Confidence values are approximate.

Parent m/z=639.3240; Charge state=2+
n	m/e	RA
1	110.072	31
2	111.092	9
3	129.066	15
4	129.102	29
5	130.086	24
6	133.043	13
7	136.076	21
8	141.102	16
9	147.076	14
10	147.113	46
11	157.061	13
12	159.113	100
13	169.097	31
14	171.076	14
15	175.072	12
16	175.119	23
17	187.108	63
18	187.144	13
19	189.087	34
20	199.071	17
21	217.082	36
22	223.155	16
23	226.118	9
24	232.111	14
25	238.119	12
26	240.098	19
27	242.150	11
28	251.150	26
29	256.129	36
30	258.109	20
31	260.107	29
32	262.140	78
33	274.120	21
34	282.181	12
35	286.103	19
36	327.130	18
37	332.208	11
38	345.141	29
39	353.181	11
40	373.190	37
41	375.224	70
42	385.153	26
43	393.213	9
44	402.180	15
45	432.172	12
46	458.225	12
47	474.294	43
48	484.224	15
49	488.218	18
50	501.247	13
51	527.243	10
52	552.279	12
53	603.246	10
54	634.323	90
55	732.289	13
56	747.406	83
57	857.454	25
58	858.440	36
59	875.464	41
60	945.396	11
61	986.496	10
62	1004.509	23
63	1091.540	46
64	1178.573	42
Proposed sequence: VSSEQLC[+57.0215]VLDK
Estimated probability: 99%
Elemental formula: C53H92N14O20S
Monoisotopic mass: 1276.6333 Da
Mass error: +0.1 ppm
Share of listed intensity explained: 78%
Bonds covered: 10 of 10
Precursor neutral mass: 1276.633 Da
Fragment annotation:
129.102: y1-H2O
130.086: y1-NH3
133.043: C(cam) immonium
147.076: SS-CO internal
147.113: y1
157.061: SS-H2O internal
159.113: a2
169.097: b2-H2O
175.072: SS internal
187.108: b2
189.087: SE-CO internal
199.071: SE-H2O internal
217.082: SE internal
232.111: C[+57.0215]V-CO internal
240.098: EQ-H2O internal
242.150: QL internal
256.129: b3-H2O
258.109: EQ internal
260.107: C[+57.0215]V internal
262.140: y2
274.120: LC[+57.0215] internal
327.130: SEQ-H2O internal
345.141: SEQ internal
373.190: LC[+57.0215]V internal
375.224: y3
402.180: QLC[+57.0215] internal
432.172: SSEQ internal
458.225: SEQL internal
474.294: y4
488.218: C[+57.0215]VLD internal
501.247: QLC[+57.0215]V internal
634.323: y5
747.406: y6
857.454: y7-H2O
858.440: y7-NH3
875.464: y7
986.496: y8-H2O
1004.509: y8
1091.540: y9
1178.573: y10

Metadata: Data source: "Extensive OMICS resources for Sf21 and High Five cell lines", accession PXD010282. The study covers Spodoptera frugiperda and Trichoplusia ni. Sample conditions: strain: Sf21; material: cells; extract: tryptic peptides, high pH reversed-phase prefractionated; method: MaxQuant Andromeda peak list, HCD FTMS. Cleaved with trypsin. The peak lists were processed by MaxQuant, which moves fragments of known charge to their 1+ m/z.